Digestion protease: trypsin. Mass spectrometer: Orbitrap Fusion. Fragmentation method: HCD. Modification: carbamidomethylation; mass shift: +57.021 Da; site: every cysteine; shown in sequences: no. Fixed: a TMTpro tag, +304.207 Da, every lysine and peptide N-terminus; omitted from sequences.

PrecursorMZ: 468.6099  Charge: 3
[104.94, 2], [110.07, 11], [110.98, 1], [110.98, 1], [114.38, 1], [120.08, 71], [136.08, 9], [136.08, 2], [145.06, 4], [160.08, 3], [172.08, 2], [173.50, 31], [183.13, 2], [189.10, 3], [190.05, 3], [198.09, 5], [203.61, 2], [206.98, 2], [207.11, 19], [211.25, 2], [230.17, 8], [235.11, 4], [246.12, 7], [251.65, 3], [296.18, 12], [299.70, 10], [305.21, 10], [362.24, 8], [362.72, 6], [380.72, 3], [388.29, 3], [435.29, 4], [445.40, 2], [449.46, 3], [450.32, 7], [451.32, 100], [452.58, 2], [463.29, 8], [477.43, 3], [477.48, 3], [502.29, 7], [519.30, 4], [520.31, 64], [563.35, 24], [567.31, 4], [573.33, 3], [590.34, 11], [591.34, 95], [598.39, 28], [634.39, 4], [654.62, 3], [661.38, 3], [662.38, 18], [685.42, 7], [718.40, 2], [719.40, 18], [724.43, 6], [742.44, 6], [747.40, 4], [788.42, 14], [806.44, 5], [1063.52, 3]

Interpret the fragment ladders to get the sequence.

Precursor: m/z 468.6099; charge: 3+; neutral mass: 1402.808 Da.

y fragments, read from the C-terminus, starting with one water and one proton (19.018):
y1 451.32: +432.30 = K(+304.21)
y2 598.39: +147.07 = F
y3 685.42: +87.03 = S
y4 742.44: +57.02 = G
The whole peptide (MH+) lies 661.38 above the last y ion, matching an unread stretch

Here is the b series, read from the N-terminus and starting from a proton (1.007):
b1 362.24: +361.23 = G with the terminal +304.21
b2 463.29: +101.05 = T
b3 520.31: +57.02 = G
b4 591.34: +71.03 = A
b5 662.38: +71.04 = A
b6 719.40: +57.02 = G
b7 806.44: +87.04 = S
Beyond the last b ion, up to the whole peptide (MH+, less water): 579.36 = a gap (could be F + K(+304.21), in either order)

For the matched peptide, GTGAAGSFK, the calculated mass is 1402.807 Da.

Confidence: high
Identified fragments:
y(1)+	451.32
y(2)+	598.39
y(2)++	299.70
y(3)+	685.42
y(4)+	742.44
b(1)+	362.24
b(2)+	463.29
b(3)+	520.31
b(4)+	591.34
b(5)+	662.38
b(6)+	719.40
b(7)+	806.44
y(4)-H2O+	724.43
y(4)-H2O++	362.72
b(3)-H2O+	502.29
b(4)-H2O+	573.33
b(7)-H2O+	788.42
a(2)+	435.29
a(4)+	563.35
a(5)+	634.39
GS internal	145.06
SF-CO internal	207.11
SF internal	235.11
Imm-F	120.08
whole tag	305.21